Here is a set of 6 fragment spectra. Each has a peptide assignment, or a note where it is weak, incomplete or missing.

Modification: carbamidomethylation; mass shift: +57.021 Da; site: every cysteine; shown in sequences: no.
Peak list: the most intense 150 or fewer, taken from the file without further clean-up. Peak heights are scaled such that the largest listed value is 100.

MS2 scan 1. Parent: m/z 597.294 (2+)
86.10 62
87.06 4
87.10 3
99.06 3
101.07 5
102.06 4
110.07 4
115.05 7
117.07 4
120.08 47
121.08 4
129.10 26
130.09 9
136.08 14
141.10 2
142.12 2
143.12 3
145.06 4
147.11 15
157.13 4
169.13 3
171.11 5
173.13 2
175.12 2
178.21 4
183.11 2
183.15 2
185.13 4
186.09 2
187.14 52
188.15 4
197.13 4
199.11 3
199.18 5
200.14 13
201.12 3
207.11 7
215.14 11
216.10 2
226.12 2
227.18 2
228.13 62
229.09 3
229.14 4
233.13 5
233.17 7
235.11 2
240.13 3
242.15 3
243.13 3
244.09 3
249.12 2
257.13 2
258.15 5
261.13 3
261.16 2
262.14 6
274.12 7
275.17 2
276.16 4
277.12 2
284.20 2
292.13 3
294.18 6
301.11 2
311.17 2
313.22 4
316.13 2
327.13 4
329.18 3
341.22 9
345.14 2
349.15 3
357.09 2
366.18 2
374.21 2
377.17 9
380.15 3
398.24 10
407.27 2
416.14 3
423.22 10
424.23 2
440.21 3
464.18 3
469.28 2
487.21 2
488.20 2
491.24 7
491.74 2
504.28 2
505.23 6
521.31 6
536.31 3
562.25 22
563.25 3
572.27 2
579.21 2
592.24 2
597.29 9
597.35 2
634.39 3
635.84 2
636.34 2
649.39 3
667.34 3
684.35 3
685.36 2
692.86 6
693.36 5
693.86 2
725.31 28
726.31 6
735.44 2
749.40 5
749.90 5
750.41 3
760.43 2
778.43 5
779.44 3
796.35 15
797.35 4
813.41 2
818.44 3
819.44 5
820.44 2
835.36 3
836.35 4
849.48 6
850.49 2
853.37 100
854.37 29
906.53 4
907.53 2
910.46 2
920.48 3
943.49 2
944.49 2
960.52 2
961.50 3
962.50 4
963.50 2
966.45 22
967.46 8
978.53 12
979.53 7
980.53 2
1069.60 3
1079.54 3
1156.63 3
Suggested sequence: [+42.0106]-ALIGAYGQDDK at M+1
Chance of being right: 0.90
Backbone bonds with an ion: 10 of 10
Neutral mass: 1192.573 Da (M+1 peak)
Ion assignments: 86.10 [imm. L/I], 87.10 [imm. L/I+i], 101.07 [imm. Q], 129.10 [y1-18], 130.09 [y1-17], 136.08 [imm. Y], 147.11 [y1], 242.15 [IGA internal], 262.14 [y2], 284.20 [LIG internal], 292.13 [GAY internal], 301.11 [GQD internal], 349.15 [YGQ internal], 377.17 [y3], 416.14 [GQDD internal], 464.18 [YGQD internal], 487.21 [y4-18], 488.20 [y4-17], 505.23 [y4], 562.25 [y5], 563.25 [y5+i], 725.31 [y6], 726.31 [y6+i], 796.35 [y7], 797.35 [y7+i], 835.36 [y8-18], 836.35 [y8-17], 853.37 [y8], 854.37 [y8+i], 966.45 [y9], 967.46 [y9+i], 1079.54 [y10]

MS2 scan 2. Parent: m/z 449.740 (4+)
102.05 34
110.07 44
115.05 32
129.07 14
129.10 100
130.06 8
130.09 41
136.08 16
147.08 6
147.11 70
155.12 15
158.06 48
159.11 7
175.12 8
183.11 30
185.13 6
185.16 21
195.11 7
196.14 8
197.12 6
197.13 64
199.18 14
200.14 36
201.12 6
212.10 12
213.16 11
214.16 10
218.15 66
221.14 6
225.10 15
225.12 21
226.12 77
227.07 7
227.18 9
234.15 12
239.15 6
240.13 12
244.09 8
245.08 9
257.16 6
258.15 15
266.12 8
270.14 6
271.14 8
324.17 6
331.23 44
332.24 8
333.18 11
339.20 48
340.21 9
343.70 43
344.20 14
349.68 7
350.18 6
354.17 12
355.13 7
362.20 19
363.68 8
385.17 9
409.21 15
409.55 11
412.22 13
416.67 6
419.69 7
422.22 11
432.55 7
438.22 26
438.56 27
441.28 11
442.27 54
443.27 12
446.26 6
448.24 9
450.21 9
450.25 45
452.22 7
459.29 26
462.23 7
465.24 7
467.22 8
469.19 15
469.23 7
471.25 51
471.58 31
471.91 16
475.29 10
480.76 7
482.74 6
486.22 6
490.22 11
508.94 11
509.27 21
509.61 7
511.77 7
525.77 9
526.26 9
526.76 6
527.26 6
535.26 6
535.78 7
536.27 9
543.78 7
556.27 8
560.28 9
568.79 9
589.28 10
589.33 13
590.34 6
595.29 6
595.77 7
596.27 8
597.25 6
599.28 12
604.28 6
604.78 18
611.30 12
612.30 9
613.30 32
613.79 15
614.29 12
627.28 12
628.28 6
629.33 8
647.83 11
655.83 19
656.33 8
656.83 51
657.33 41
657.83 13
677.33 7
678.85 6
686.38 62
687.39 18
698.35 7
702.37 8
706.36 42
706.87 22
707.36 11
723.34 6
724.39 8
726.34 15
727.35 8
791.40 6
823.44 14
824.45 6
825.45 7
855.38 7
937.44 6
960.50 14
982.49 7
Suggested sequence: no peptide assigned
Neutral mass: 1794.931 Da

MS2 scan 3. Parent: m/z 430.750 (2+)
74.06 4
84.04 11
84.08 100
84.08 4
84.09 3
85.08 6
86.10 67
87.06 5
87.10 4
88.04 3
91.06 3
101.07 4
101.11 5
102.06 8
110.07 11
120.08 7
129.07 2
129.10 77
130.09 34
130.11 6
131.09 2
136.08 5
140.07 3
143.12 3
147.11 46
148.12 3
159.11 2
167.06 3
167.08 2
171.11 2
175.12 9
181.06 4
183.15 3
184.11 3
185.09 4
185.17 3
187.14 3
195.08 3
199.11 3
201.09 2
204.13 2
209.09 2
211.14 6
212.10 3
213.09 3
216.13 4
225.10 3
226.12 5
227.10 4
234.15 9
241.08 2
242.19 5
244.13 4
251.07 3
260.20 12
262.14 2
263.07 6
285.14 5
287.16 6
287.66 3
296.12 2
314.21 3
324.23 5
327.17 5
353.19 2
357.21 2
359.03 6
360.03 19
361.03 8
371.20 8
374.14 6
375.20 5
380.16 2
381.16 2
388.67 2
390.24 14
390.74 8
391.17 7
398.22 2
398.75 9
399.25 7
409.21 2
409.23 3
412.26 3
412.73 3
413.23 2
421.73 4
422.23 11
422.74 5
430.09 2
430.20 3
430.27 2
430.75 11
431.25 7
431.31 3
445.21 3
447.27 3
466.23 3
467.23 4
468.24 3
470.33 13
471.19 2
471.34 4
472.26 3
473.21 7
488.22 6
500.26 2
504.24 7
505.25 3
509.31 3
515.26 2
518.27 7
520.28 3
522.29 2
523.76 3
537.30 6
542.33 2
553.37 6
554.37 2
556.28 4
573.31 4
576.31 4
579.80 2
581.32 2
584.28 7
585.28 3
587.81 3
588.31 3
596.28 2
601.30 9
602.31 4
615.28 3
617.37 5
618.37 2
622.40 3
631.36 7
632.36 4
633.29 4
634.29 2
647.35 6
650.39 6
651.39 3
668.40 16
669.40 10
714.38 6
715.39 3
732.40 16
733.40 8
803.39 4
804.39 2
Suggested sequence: KDM[+15.9949]PLLK
Chance of being right: 0.99
Backbone bonds with an ion: 6 of 6
Neutral mass: 859.485 Da
Ion assignments: 84.08 [imm. K-17], 85.08 [imm. K-17+i], 86.10 [imm. L/I], 87.10 [imm. L/I+i], 88.04 [imm. D], 101.11 [a1], 129.10 [y1-18], 130.09 [y1-17], 130.11 [y1-18+i], 131.09 [y1-17+i], 147.11 [y1], 148.12 [y1+i], 216.13 [a2], 226.12 [b2-18], 227.10 [b2-17], 242.19 [y2-18], 244.13 [b2], 260.20 [y2], 324.23 [PLL internal], 327.17 [b3-64], 374.14 [b3-17], 391.17 [b3], 398.75 [precursor-64^2], 399.25 [precursor-64^2+i], 422.23 [precursor-17^2], 422.74 [precursor-17^2+i], 430.75 [precursor^2], 431.25 [precursor^2+i], 470.33 [y4], 471.19 [b4-17], 471.34 [y4+i], 473.21 [DM[+15.9949]PL internal], 488.22 [b4], 537.30 [b5-64], 553.37 [y5-64], 554.37 [y5-64+i], 573.31 [a5], 584.28 [b5-17], 585.28 [b5-17+i], 601.30 [b5], 602.31 [b5+i], 617.37 [y5], 618.37 [y5+i], 650.39 [b6-64], 651.39 [b6-64+i], 668.40 [y6-64], 669.40 [y6-64+i], 714.38 [b6], 715.39 [b6+i], 732.40 [y6], 733.40 [y6+i]

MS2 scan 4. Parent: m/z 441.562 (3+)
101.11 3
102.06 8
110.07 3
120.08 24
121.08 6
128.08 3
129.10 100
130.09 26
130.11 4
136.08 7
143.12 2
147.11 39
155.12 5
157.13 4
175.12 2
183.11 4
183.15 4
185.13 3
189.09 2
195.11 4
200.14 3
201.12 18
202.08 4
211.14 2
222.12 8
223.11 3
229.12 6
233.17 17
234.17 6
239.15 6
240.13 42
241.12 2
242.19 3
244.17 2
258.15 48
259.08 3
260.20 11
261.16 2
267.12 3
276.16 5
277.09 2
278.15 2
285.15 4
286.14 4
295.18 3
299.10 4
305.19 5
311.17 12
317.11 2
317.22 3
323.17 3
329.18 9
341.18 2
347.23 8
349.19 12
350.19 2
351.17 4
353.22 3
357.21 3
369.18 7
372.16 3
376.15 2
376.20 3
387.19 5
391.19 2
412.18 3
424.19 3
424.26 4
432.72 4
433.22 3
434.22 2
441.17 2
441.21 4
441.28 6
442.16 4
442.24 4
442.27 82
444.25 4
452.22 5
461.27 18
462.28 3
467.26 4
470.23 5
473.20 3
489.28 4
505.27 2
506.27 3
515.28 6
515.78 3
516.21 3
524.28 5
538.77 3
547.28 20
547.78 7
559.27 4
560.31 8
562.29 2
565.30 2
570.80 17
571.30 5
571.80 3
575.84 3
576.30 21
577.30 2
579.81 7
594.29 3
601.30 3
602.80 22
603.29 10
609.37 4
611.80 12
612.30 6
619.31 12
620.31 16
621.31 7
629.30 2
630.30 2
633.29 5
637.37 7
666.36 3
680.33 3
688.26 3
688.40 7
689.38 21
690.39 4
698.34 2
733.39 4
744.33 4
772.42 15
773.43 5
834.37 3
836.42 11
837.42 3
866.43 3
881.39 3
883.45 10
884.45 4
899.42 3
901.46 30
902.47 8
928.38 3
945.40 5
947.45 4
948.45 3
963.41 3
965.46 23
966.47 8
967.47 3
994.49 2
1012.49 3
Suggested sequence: VEKEM[+15.9949]LDNSLK at M+1
Chance of being right: 0.99
Backbone bonds with an ion: 10 of 10
Neutral mass: 1321.664 Da (M+1 peak)
Ion assignments: 101.11 [imm. K], 102.06 [imm. E], 129.10 [y1-18], 130.09 [y1-17], 130.11 [y1-18+i], 147.11 [y1], 201.12 [a2], 229.12 [b2], 242.19 [y2-18], 260.20 [y2], 299.10 [DNS-18 internal], 317.11 [DNS internal], 347.23 [y3], 357.21 [b3], 369.18 [EKE-18 internal], 376.15 [M[+15.9949]LD internal], 387.19 [EKE internal], 444.25 [y4-17], 461.27 [y4], 462.28 [y4+i], 515.28 [y9-64^2], 515.78 [y9-64^2+i], 538.77 [y9-17^2], 547.28 [y9^2], 547.78 [y9^2+i], 559.27 [y5-17], 576.30 [y5], 577.30 [y5+i], 579.81 [y10-64^2], 602.80 [y10-18^2], 603.29 [y10-18^2+i], 611.80 [y10^2], 612.30 [y10^2+i], 633.29 [b5], 689.38 [y6], 690.39 [y6+i], 772.42 [y7-64], 773.43 [y7-64+i], 836.42 [y7], 837.42 [y7+i], 901.46 [y8-64], 902.47 [y8-64+i], 947.45 [y8-18], 948.45 [y8-18+i], 965.46 [y8], 966.47 [y8+i], 967.47 [y8+2i]

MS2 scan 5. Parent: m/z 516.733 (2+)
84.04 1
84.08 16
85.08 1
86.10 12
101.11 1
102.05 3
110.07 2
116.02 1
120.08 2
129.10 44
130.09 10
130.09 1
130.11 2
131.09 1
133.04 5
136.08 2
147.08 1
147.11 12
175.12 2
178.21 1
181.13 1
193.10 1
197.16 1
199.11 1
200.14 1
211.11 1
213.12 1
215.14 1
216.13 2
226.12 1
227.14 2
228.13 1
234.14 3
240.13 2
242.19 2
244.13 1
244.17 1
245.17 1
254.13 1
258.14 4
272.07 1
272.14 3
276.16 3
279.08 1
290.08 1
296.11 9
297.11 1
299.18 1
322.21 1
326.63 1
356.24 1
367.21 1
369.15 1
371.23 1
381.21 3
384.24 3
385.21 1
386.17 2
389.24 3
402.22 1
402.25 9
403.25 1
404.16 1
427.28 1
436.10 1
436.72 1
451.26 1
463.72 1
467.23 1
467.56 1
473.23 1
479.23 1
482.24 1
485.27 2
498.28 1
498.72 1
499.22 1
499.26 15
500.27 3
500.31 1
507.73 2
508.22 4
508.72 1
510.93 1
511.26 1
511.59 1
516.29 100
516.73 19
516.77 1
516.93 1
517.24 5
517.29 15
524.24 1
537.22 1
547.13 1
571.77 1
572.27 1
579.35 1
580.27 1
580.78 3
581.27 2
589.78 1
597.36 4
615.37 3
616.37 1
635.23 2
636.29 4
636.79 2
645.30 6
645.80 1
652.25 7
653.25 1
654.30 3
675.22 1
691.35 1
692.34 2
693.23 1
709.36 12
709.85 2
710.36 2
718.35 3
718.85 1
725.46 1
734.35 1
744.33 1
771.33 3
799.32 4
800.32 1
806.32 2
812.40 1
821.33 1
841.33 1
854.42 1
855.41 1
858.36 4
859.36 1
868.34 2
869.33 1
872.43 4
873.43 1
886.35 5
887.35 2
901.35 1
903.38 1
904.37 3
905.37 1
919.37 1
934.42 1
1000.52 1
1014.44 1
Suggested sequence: no peptide assigned
Neutral mass: 1031.451 Da

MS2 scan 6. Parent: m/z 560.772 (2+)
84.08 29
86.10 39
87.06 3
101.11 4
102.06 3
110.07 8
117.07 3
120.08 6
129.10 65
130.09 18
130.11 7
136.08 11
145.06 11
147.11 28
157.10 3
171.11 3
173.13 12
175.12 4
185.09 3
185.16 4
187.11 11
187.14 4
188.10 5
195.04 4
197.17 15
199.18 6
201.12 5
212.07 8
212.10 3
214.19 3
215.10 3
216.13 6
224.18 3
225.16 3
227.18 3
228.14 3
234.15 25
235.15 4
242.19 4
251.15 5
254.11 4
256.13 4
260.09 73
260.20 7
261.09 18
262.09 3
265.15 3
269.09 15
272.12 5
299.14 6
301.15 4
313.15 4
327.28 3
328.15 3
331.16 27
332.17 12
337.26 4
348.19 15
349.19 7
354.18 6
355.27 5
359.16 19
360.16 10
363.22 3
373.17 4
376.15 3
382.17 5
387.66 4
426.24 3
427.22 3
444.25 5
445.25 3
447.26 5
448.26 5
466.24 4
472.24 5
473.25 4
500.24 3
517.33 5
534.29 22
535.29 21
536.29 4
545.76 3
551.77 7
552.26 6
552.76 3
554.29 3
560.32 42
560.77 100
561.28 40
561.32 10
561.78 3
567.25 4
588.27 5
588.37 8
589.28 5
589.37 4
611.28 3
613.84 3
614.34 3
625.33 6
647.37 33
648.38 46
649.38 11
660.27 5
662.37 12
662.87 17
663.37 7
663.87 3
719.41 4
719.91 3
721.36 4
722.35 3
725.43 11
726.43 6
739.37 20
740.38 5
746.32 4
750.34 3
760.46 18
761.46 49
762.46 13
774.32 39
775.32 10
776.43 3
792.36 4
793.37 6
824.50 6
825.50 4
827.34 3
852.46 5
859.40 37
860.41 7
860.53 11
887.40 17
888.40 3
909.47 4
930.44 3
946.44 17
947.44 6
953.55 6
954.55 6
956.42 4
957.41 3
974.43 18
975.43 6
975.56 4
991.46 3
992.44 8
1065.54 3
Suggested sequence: unknown
Neutral mass: 1119.529 Da

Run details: Material from Borreliella burgdorferi was analysed.